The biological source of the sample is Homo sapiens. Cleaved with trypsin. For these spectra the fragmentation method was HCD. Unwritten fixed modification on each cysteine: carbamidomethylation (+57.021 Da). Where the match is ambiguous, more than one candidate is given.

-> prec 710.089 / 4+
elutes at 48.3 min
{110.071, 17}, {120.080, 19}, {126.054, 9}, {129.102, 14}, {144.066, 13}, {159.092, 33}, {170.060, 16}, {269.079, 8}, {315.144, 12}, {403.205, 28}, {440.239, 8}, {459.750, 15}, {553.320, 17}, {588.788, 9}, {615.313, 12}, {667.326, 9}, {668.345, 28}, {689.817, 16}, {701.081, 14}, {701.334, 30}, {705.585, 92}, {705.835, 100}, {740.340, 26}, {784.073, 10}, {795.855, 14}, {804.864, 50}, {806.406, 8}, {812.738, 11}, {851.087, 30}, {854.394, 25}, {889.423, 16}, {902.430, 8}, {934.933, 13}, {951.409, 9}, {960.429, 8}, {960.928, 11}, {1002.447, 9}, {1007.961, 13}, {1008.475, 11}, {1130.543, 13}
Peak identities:
y3: 440.239
y4: 553.320
y5: 668.345
y6^2: 403.205
y7^2: 459.750
y9^2: 588.788
y11^2: 689.817
y12^2: 740.340
y13^2: 804.864
y14^2: 854.394
y20^3: 812.738
y21^3: 851.087
y22^3: 889.423
y22^4: 667.326
b8: 1002.447
b9: 1130.543
b10^2: 615.313
b16^2: 960.429
y13-H2O^2: 795.855
b2-H2O: 269.079
b16-H2O^2: 951.409
b17-H2O^2: 1007.961
a1: 144.066
precursor-H2O^4: 705.585
precursor-NH3^4: 705.835
immonium H: 110.071
immonium F: 120.080
b16^2 isotope: 960.928
Potential peptides:
* (+42.01)-EDDSIRPFKVETSDEEIHDLHQR: 0.99
Mods: acetylation on the N-terminus
Bonds covered: 14 of 22
From protein: Epoxide hydrolase 1 (EPHX1, P07099)
Residues: 44-66
Neutral mass: 2836.327 Da
Stretches of unproven order: S4-F8, S13-D14, H21-R23